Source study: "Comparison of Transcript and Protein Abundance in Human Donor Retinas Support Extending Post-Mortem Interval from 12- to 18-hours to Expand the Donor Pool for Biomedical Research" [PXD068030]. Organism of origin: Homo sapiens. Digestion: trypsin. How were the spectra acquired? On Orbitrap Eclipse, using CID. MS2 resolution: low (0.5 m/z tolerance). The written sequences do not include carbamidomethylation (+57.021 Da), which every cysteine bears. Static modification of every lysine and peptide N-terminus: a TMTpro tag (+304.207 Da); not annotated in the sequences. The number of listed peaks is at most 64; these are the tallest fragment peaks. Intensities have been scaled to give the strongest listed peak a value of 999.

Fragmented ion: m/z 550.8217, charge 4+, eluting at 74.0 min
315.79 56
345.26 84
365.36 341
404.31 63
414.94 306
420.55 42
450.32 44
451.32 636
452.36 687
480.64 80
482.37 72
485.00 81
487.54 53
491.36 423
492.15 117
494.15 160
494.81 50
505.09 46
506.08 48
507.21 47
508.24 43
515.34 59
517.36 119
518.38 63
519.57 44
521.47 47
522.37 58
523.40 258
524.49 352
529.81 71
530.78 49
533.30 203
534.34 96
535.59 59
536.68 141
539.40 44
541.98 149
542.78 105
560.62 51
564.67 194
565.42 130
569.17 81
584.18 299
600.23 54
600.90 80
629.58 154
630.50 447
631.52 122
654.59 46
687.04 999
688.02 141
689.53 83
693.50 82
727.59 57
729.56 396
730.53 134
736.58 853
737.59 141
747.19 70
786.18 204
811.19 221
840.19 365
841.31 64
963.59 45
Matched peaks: y1 at 451.32, y2 at 522.37, y7^2 at 564.67, y8^2 at 629.58, y9^2 at 687.04, y10^2 at 736.58, y10^3 at 491.36, y11^2 at 786.18, y11^3 at 524.49, b1 at 404.31, b2 at 517.36, b3 at 630.50, b4 at 729.56, b10^2 at 689.53, b11^2 at 747.19, b12^2 at 840.19, b3+i at 631.52, b4+i at 730.53
Interpretation: VLLVVDEPHADWAK
Match confidence: very high, 99%
Formula: C90[13C]14H164N20[15N]4O27
Intensity explained: 52%
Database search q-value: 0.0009
Protein match: Synapsin-2 (SYN2, Q92777)
Protein positions: 115-128
Taxon: Homo sapiens